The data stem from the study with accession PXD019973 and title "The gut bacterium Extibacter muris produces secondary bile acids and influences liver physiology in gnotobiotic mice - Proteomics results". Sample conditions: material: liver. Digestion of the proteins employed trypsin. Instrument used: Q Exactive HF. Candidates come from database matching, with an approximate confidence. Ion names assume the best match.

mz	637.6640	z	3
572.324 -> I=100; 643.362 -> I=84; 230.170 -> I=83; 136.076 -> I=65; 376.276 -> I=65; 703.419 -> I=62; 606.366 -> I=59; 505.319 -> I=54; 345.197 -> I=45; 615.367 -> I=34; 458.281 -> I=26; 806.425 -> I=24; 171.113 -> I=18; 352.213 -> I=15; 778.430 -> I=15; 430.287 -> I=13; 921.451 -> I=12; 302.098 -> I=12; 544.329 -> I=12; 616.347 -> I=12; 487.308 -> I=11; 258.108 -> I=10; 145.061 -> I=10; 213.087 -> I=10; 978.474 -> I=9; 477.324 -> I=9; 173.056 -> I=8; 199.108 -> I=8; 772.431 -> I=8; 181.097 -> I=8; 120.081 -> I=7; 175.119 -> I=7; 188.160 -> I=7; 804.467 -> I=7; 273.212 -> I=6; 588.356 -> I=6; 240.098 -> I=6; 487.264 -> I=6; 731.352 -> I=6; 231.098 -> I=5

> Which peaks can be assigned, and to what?
immonium Y (136.076) | int(N[Deamidated]G-CO) (145.061) | int(TP-CO) (171.113) | int(N[Deamidated]G) (173.056) | int(TP-H2O) (181.097) | int(TP) (199.108) | int(ET-H2O) (213.087) | cleaved tag (230.170) | int(ET) (231.098) | int(N[Deamidated]GE) (302.098) | b(1) (345.197) | y(4)^2 (352.213) | y(1) (376.276) | a(2) (430.287) | b(2) (458.281) | y(2)-H2O (487.308) | y(2) (505.319) | a(3) (544.329) | b(3) (572.324) | y(3)-H2O (588.356) | y(3) (606.366) | a(4) (615.367) | b(4) (643.362) | y(4) (703.419) | a(5) (778.430) | y(5) (804.467) | b(5) (806.425) | b(6) (921.451) | b(7) (978.474)

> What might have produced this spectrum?
[TMT6plex]-DINAYN[Deamidated]GETPTEK[TMT6plex]
Conf.: 0.99

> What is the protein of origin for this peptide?
Peroxiredoxin-6 (Prdx6, O08709), residues 85 to 97.

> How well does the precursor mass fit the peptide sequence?
The calculated m/z equals 637.6631; accordingly, the error equals +1.4 ppm.

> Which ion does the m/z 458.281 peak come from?
The ion b(2) accounts for m/z 458.281: the first 2 residues (DI), charge 1+.